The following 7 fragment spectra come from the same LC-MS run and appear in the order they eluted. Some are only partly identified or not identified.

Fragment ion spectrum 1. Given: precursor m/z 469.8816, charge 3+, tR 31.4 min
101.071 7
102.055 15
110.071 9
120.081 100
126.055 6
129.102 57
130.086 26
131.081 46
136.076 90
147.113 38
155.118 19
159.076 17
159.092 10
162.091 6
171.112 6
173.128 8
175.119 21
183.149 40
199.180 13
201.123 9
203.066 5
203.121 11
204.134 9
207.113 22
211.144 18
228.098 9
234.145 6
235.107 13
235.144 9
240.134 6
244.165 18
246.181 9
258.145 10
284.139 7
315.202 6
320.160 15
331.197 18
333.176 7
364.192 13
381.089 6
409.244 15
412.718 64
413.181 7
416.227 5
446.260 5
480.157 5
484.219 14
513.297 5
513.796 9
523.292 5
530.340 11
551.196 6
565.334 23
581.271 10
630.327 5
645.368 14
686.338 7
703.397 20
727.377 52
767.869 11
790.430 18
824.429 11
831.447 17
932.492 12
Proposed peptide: SC(cys)AVAEYGVYVK [favoured]
Ions assigned:
101.071 7 ?
102.055 15 immonium E
110.071 9 ?
120.081 100 ?
126.055 6 ?
129.102 57 y1-18
130.086 26 y1-17
131.081 46 ?
136.076 90 immonium Y
147.113 38 y1
155.118 19 ?
159.076 17 ?
159.092 10 ?
162.091 6 ?
171.112 6 ?
173.128 8 ?
175.119 21 ?
183.149 40 ?
199.180 13 ?
201.123 9 ?
203.066 5 ?
203.121 11 ?
204.134 9 ?
207.113 22 ?
211.144 18 ?
228.098 9 ?
234.145 6 ?
235.107 13 ?
235.144 9 ?
240.134 6 ?
244.165 18 ?
246.181 9 y2
258.145 10 ?
284.139 7 ?
315.202 6 ?
320.160 15 ?
331.197 18 ?
333.176 7 ?
364.192 13 ?
381.089 6 b3
409.244 15 y3
412.718 64 ?
413.181 7 ?
416.227 5 ?
446.260 5 ?
480.157 5 b4
484.219 14 ?
513.297 5 ?
513.796 9 ?
523.292 5 ?
530.340 11 ?
551.196 6 b5
565.334 23 y5
581.271 10 ?
630.327 5 ?
645.368 14 ?
686.338 7 ?
703.397 20 ?
727.377 52 ?
767.869 11 ?
790.430 18 ?
824.429 11 ?
831.447 17 ?
932.492 12 ?

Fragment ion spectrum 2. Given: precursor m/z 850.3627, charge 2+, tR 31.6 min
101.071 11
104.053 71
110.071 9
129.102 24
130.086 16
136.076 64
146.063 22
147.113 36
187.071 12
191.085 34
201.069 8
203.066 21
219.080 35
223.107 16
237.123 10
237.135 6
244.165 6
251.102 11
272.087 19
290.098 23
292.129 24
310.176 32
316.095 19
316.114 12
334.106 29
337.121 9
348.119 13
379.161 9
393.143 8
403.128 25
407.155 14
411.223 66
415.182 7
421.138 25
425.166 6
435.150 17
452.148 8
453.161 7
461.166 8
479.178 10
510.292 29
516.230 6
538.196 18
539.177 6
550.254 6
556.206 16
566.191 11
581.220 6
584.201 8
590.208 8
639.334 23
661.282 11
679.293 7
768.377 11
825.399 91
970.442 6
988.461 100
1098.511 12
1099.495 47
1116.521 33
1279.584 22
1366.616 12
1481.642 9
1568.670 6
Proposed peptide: MSDSYQYGEEVTYK [secure]
Ions assigned:
101.071 11 immonium Q
104.053 71 immonium M
110.071 9 ?
129.102 24 y1-18
130.086 16 y1-17
136.076 64 immonium Y
146.063 22 ?
147.113 36 y1
187.071 12 internal GE
191.085 34 a2
201.069 8 b2-18
203.066 21 internal SD
219.080 35 b2
223.107 16 internal SY-28
237.123 10 ?
237.135 6 ?
244.165 6 ?
251.102 11 internal SY
272.087 19 internal SDS-18
290.098 23 internal SDS
292.129 24 internal YQ
310.176 32 y2
316.095 19 b3-18
316.114 12 internal GEE
334.106 29 b3
337.121 9 ?
348.119 13 ?
379.161 9 internal SYQ
393.143 8 a4
403.128 25 b4-18
407.155 14 ?
411.223 66 y3
415.182 7 internal GEEV
421.138 25 b4
425.166 6 ?
435.150 17 ?
452.148 8 ?
453.161 7 internal SDSY
461.166 8 ?
479.178 10 internal YGEE
510.292 29 y4
516.230 6 ?
538.196 18 ?
539.177 6 ?
550.254 6 y9-17^2
556.206 16 a5
566.191 11 b5-18
581.220 6 ?
584.201 8 b5
590.208 8 ?
639.334 23 y5
661.282 11 ?
679.293 7 ?
768.377 11 y6
825.399 91 y7
970.442 6 y8-18
988.461 100 y8
1098.511 12 y9-18
1099.495 47 y9-17
1116.521 33 y9
1279.584 22 y10
1366.616 12 y11
1481.642 9 y12
1568.670 6 y13

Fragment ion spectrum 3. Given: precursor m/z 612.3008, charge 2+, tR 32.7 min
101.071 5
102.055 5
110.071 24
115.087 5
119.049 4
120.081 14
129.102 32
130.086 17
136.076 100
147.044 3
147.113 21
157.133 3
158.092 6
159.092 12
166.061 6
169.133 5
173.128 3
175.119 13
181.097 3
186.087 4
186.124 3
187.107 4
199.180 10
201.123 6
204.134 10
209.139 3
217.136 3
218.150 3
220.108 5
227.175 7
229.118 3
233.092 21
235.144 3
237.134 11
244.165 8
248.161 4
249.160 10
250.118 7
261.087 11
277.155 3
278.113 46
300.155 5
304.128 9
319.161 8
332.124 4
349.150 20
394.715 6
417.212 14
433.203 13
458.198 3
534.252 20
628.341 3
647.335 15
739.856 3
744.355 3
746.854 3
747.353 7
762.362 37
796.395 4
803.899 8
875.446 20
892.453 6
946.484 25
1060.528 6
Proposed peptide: YNALDLTNN(deam)GK [secure]
Ions assigned:
101.071 5 ?
102.055 5 ?
110.071 24 ?
115.087 5 ?
119.049 4 ?
120.081 14 ?
129.102 32 y1-18
130.086 17 y1-17
136.076 100 immonium Y
147.044 3 ?
147.113 21 y1
157.133 3 ?
158.092 6 internal NA-28
159.092 12 ?
166.061 6 ?
169.133 5 ?
173.128 3 ?
175.119 13 ?
181.097 3 ?
186.087 4 internal NA
186.124 3 y2-18
187.107 4 y2-17
199.180 10 ?
201.123 6 internal LD-28
204.134 10 y2
209.139 3 ?
217.136 3 ?
218.150 3 ?
220.108 5 ?
227.175 7 ?
229.118 3 internal LD
233.092 21 ?
235.144 3 ?
237.134 11 ?
244.165 8 ?
248.161 4 ?
249.160 10 ?
250.118 7 a2
261.087 11 b2-17
277.155 3 ?
278.113 46 b2
300.155 5 internal ALD
304.128 9 ?
319.161 8 y3
332.124 4 b3-17
349.150 20 b3
394.715 6 ?
417.212 14 ?
433.203 13 y4
458.198 3 ?
534.252 20 y5
628.341 3 ?
647.335 15 y6
739.856 3 ?
744.355 3 y7-18
746.854 3 ?
747.353 7 ?
762.362 37 y7
796.395 4 ?
803.899 8 ?
875.446 20 y8
892.453 6 ?
946.484 25 y9
1060.528 6 y10

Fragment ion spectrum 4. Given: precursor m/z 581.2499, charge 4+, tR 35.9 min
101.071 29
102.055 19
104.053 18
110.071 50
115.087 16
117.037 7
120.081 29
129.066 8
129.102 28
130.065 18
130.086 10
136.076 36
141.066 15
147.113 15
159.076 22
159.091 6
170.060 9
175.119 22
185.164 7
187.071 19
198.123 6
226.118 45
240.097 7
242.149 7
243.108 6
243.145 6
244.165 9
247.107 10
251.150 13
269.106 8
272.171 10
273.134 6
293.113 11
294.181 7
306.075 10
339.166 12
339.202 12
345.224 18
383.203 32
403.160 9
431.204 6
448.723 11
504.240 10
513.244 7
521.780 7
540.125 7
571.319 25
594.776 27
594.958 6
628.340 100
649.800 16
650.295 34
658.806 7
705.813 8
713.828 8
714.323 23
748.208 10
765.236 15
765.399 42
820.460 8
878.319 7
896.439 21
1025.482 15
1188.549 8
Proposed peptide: MC(gsh)PQLQQYEMHGPEGLR [probable]
Ions assigned:
101.071 29 immonium Q
102.055 19 immonium E
104.053 18 immonium M
110.071 50 immonium H
115.087 16 ?
117.037 7 ?
120.081 29 ?
129.066 8 ?
129.102 28 ?
130.065 18 ?
130.086 10 ?
136.076 36 immonium Y
141.066 15 ?
147.113 15 ?
159.076 22 internal EG-28
159.091 6 ?
170.060 9 ?
175.119 22 y1
185.164 7 ?
187.071 19 internal EG
198.123 6 internal PQ-28
226.118 45 internal PQ
240.097 7 ?
242.149 7 internal QL
243.108 6 ?
243.145 6 ?
244.165 9 ?
247.107 10 ?
251.150 13 ?
269.106 8 internal MH
272.171 10 ?
273.134 6 ?
293.113 11 internal YE
294.181 7 ?
306.075 10 ?
339.166 12 ?
339.202 12 internal PQL
345.224 18 y3
383.203 32 y7^2
403.160 9 ?
431.204 6 ?
448.723 11 y8^2
504.240 10 y9-18^2
513.244 7 y9^2
521.780 7 ?
540.125 7 b2
571.319 25 y5
594.776 27 y10^2
594.958 6 y15^3
628.340 100 y6
649.800 16 y11-18^2
650.295 34 y11-17^2
658.806 7 y11^2
705.813 8 ?
713.828 8 y12-18^2
714.323 23 y12-17^2
748.208 10 b4-17
765.236 15 b4
765.399 42 y7
820.460 8 ?
878.319 7 b5
896.439 21 y8
1025.482 15 y9
1188.549 8 y10

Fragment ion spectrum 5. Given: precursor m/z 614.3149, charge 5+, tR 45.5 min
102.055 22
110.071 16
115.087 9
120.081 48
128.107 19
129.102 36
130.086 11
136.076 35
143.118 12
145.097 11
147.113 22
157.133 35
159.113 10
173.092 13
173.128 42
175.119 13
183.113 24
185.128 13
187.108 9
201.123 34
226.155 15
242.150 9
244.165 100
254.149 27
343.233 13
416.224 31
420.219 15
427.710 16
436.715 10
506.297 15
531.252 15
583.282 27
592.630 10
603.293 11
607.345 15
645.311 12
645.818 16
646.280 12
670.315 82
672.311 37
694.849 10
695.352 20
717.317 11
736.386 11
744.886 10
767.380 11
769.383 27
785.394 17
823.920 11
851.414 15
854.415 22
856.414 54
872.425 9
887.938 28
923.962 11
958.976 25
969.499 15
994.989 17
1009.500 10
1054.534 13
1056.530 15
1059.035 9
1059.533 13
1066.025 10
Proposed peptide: AHTSFQISLTISYTGN(deam)RPASNM(ox)VIVDVK at M+1 [outside chance]; alternatively AHTSFQISLTISYTGNRPASN(deam)M(ox)VIVDVK at M+1 [outside chance]; alternatively AHTSFQISLTISYTGNRPASNM(ox)VIVDVK at M+2 [outside chance]
Ions assigned, assuming the first:
102.055 22 ?
110.071 16 immonium H
115.087 9 ?
120.081 48 immonium F
128.107 19 ?
129.102 36 y1-18
130.086 11 y1-17
136.076 35 immonium Y
143.118 12 ?
145.097 11 ?
147.113 22 y1
157.133 35 ?
159.113 10 ?
173.092 13 ?
173.128 42 ?
175.119 13 ?
183.113 24 ?
185.128 13 ?
187.108 9 ?
201.123 34 ?
226.155 15 ?
242.150 9 ?
244.165 100 ?
254.149 27 ?
343.233 13 ?
416.224 31 ?
420.219 15 ?
427.710 16 b8-18^2
436.715 10 b8^2
506.297 15 ?
531.252 15 ?
583.282 27 ?
592.630 10 ?
603.293 11 ?
607.345 15 ?
645.311 12 ?
645.818 16 ?
646.280 12 ?
670.315 82 ?
672.311 37 b6
694.849 10 ?
695.352 20 ?
717.317 11 ?
736.386 11 ?
744.886 10 ?
767.380 11 b7-18
769.383 27 ?
785.394 17 b7
823.920 11 ?
851.414 15 ?
854.415 22 b8-18
856.414 54 ?
872.425 9 b8
887.938 28 ?
923.962 11 ?
958.976 25 ?
969.499 15 ?
994.989 17 ?
1009.500 10 ?
1054.534 13 ?
1056.530 15 ?
1059.035 9 ?
1059.533 13 ?
1066.025 10 ?

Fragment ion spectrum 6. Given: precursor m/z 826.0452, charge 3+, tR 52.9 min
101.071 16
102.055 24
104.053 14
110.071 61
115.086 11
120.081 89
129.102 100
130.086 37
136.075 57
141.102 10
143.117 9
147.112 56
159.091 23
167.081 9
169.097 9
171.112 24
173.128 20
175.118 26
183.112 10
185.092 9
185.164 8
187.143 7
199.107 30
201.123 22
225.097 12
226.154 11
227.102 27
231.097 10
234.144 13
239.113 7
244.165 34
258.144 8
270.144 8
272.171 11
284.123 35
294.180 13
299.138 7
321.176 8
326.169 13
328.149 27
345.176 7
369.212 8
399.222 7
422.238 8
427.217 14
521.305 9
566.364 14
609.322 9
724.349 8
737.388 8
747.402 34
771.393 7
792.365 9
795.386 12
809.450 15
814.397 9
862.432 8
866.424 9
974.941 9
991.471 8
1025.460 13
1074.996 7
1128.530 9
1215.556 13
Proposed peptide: TPEVTC(cys)VVVDVSHEDPEVQFK [probable]
Ions assigned:
101.071 16 immonium Q
102.055 24 immonium E
104.053 14 ?
110.071 61 immonium H
115.086 11 ?
120.081 89 immonium F
129.102 100 y1-18
130.086 37 y1-17
136.075 57 ?
141.102 10 ?
143.117 9 ?
147.112 56 y1
159.091 23 ?
167.081 9 ?
169.097 9 ?
171.112 24 a2
173.128 20 internal VT-28
175.118 26 ?
183.112 10 internal VT-18
185.092 9 ?
185.164 8 ?
187.143 7 ?
199.107 30 b2
201.123 22 internal VT
225.097 12 internal SH
226.154 11 ?
227.102 27 internal PE
231.097 10 ?
234.144 13 ?
239.113 7 ?
244.165 34 ?
258.144 8 ?
270.144 8 ?
272.171 11 ?
284.123 35 ?
294.180 13 y2
299.138 7 ?
321.176 8 ?
326.169 13 internal PEV
328.149 27 b3
345.176 7 ?
369.212 8 ?
399.222 7 a4
422.238 8 y3
427.217 14 b4
521.305 9 y4
566.364 14 ?
609.322 9 ?
724.349 8 ?
737.388 8 ?
747.402 34 y6
771.393 7 ?
792.365 9 y20^3
795.386 12 ?
809.450 15 ?
814.397 9 y14^2
862.432 8 y7
866.424 9 ?
974.941 9 y16^2
991.471 8 y8
1025.460 13 y17^2
1074.996 7 y18^2
1128.530 9 y9
1215.556 13 y10

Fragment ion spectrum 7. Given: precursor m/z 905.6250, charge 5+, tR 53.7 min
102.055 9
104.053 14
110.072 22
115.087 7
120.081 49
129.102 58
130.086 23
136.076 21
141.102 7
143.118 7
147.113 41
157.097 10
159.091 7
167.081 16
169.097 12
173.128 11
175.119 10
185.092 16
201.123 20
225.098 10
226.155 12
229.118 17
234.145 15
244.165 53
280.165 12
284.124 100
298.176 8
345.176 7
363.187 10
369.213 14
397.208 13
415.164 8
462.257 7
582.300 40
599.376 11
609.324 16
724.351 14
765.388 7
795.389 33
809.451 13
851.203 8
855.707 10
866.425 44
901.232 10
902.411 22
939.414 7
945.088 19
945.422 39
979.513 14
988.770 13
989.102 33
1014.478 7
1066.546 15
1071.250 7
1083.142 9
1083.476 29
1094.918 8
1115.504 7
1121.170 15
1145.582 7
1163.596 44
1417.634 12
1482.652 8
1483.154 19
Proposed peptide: LKEC(cam)C(cam)EKPLLEKSHC(cam)IAEVENDEMPADLPSLAADFVESK and a sodium ion in place of a proton (+21.982 Da), position not fixed by the fragments [uncertain]
Ions assigned:
102.055 9 immonium E
104.053 14 immonium M
110.072 22 immonium H
115.087 7 ?
120.081 49 immonium F
129.102 58 y1-18
130.086 23 y1-17
136.076 21 ?
141.102 7 internal PA-28
143.118 7 ?
147.113 41 y1
157.097 10 internal PS-28
159.091 7 ?
167.081 16 internal PS-18
169.097 12 internal PA
173.128 11 internal SL-28
175.119 10 ?
185.092 16 internal PS
201.123 20 internal SL
225.098 10 internal SH
226.155 12 internal KP
229.118 17 internal EV
234.145 15 y2
244.165 53 ?
280.165 12 internal LPS-18
284.124 100 internal PAD
298.176 8 internal LPS
345.176 7 y3-18
363.187 10 y3
369.213 14 internal PSLA
397.208 13 internal PADL
415.164 8 internal MPAD
462.257 7 y4
582.300 40 y11^2
599.376 11 ?
609.324 16 y5
724.351 14 y6
765.388 7 ?
795.389 33 y7
809.451 13 ?
851.203 8 ?
855.707 10 ?
866.425 44 y8
901.232 10 ?
902.411 22 b22^3
939.414 7 ?
945.088 19 ?
945.422 39 b23^3
979.513 14 y9
988.770 13 ?
989.102 33 b24^3
1014.478 7 ?
1066.546 15 y10
1071.250 7 ?
1083.142 9 ?
1083.476 29 b27^3
1094.918 8 ?
1115.504 7 b18-18^2
1121.170 15 b28^3
1145.582 7 y11-18
1163.596 44 y11
1417.634 12 b23^2
1482.652 8 ?
1483.154 19 b24^2

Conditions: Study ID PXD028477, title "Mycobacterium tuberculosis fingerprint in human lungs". The study's record names Homo sapiens and Mycobacterium tuberculosis H37Rv. Proof-of-concept study testing whether pulmonary tuberculosis can be diagnosed from exhaled breath condensate (EBC) by detecting Mycobacterium tuberculosis lipids, lipoarabinomannan and proteins. Label-free proteomics compared individual EBCs from smear-positive adult TB patients and culture- or smear-positive children with healthy adults, healthy children and adults with bacterial pneumonia, and followed some children during anti-TB treatment. Sample details: material: exhaled breath condensate; extract: total protein, trypsin digest. The peptides result from digestion with trypsin. Measurements were performed with Q Exactive HF-X as the instrument.